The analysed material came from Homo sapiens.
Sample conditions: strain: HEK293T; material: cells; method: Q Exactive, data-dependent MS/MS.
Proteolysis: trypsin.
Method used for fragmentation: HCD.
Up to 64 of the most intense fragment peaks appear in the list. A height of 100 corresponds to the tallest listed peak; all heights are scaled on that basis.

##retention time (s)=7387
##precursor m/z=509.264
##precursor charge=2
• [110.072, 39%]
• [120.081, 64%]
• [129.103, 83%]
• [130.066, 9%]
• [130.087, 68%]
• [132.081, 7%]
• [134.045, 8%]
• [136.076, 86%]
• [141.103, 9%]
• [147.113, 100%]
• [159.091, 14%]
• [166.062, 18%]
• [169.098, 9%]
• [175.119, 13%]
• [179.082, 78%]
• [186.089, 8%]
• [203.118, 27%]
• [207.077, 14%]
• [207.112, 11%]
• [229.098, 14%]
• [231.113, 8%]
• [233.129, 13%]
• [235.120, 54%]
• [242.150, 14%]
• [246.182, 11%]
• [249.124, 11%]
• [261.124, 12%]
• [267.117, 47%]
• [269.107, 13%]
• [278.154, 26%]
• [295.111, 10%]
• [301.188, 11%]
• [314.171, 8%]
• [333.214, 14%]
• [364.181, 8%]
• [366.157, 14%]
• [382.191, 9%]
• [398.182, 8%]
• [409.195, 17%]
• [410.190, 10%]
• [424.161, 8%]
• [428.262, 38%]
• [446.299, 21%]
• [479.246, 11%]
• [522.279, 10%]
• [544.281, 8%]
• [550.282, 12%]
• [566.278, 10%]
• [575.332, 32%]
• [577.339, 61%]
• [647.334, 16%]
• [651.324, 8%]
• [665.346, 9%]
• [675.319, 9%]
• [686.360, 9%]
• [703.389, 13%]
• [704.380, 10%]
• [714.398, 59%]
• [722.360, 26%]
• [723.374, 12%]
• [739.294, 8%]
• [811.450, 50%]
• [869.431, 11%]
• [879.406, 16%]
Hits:
1) (carb)-YPHMLSVK 0.99
Calculated mass: 1016.5113 Da | Matched intensity: 54% | Bond coverage: 7 of 7 | Protein match: U6 snRNA-associated Sm-like protein LSm2 (LSM2, Q9Y333) | Location: 51-58 | Species: Homo sapiens | Order not shown by the fragments: none
Annotated peaks: 110.072 immonium H | 129.103 y1-H2O | 130.087 y1-NH3 | 136.076 immonium Y | 147.113 y1 | 179.082 a1 | 207.077 b1 | 235.120 int(PH) | 246.182 y2 | 269.107 int(HM) | 333.214 y3 | 382.191 int(HML) | 446.299 y4 | 479.246 int(PHML) | 566.278 int(PHMLS) | 577.339 y5 | 665.346 int(PHMLSV) | 714.398 y6 | 811.450 y7